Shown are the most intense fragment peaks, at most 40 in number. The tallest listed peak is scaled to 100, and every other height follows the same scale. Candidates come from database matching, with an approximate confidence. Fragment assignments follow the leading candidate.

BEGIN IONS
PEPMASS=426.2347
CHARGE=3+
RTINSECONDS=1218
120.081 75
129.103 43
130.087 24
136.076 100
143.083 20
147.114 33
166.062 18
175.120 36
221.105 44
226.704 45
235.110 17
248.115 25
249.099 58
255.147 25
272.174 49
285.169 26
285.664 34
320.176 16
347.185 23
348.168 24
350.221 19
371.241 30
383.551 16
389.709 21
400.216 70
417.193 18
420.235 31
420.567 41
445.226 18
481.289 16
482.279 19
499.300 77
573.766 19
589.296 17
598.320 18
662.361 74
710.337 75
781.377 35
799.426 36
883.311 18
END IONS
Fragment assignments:
175.120 y1
272.174 y2
371.241 y3
499.300 y4
662.361 y5
799.426 y6
400.216 y6++
383.551 y9+++
389.709 b6++
255.147 y2-NH3
481.289 y4-H2O
482.279 y4-NH3
248.115 b2-H2O
249.099 b2-NH3
347.185 b3-H2O
348.168 b3-NH3
598.320 b5-NH3
445.226 b7-NH3++
420.235 parent-H2O+++
420.567 parent-NH3+++
350.221 int HVI
136.076 Y immonium
Suggested sequence: QHVIHYQVPR
Match confidence: 99%
Formula: C58H89N19O14
Calculated monoisotopic mass: 1275.6836 Da
Precursor error: -1.1 ppm
Cleavages seen: 7 of 9
Taxon: Homo sapiens
Measured neutral mass: 1275.682 Da
Termini: one end was not made by the enzyme

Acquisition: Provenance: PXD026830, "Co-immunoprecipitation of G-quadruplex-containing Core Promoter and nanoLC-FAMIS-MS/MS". organism=Homo sapiens. Sample details: strain: HEK293T; material: nuclear extract; extract: pull-down with biotinylated G4-containing core promoter DNA; treatment: vehicle (DMSO). Enzyme: trypsin. Tandem mass spectra were obtained on Orbitrap Exploris 480 by means of HCD fragmentation.